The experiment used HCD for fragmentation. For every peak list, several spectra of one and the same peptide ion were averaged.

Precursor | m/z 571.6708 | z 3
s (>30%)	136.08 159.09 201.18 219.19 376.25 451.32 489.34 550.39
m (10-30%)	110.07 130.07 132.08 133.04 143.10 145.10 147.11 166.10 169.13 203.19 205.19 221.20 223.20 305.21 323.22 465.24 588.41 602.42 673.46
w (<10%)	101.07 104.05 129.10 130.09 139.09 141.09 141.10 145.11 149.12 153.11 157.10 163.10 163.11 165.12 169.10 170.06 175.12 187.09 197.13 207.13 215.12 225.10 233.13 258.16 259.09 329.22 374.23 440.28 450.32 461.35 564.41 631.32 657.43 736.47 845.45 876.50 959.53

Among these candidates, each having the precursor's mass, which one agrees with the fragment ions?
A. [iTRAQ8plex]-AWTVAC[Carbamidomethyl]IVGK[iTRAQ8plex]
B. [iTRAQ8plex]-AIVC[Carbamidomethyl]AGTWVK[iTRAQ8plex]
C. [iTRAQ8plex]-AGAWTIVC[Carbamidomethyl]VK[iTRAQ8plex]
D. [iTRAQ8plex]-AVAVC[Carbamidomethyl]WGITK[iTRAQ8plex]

Which one? B, [iTRAQ8plex]-AIVC[Carbamidomethyl]AGTWVK[iTRAQ8plex]. Matching b and y ions: 2 for A, 7 for B, 3 for C and 2 for D.

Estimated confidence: very strong, 99%
Annotated peaks: imm. W 159.09; y1 451.32; b2 489.34; b1 376.25; y2 550.39; b3 588.41; imm. C(cam) 133.04; cleaved tag 305.21; b6 876.50; b7-18 959.53; y3 736.47